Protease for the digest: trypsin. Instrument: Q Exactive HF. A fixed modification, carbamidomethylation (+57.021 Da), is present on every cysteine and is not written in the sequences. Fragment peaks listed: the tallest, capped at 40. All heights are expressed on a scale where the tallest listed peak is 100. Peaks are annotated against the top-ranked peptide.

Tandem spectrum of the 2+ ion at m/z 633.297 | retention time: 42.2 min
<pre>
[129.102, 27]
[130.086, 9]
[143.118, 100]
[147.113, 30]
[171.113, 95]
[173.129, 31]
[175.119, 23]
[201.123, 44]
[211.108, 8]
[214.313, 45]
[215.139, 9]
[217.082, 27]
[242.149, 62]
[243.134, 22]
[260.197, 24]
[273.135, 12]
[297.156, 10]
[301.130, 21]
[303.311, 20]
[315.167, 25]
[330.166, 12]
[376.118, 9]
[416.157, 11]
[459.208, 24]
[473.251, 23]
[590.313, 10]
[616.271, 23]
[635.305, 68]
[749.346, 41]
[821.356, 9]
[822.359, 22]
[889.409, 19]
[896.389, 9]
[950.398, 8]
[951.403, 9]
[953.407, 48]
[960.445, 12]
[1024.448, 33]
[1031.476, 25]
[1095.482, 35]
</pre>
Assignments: [(147.113, "y1"), (260.197, "y2"), (635.305, "y5"), (749.346, "y6"), (896.389, "y7"), (953.407, "y8"), (1024.448, "y9"), (1095.482, "y10"), (171.113, "b2"), (242.149, "b3"), (129.102, "y1-H2O"), (130.086, "y1-NH3"), (889.409, "y8-CH4SO"), (960.445, "y9-CH4SO"), (1031.476, "y10-CH4SO"), (143.118, "a2"), (376.118, "int PM[+31.9898]D"), (416.157, "int GM[+15.9949]NP")]
Suggested sequence: AVAAGM[+15.9949]NPM[+31.9898]DLK (85%)
Chemical formula: C51H88N14O19S2
Observed mass: 1264.579 Da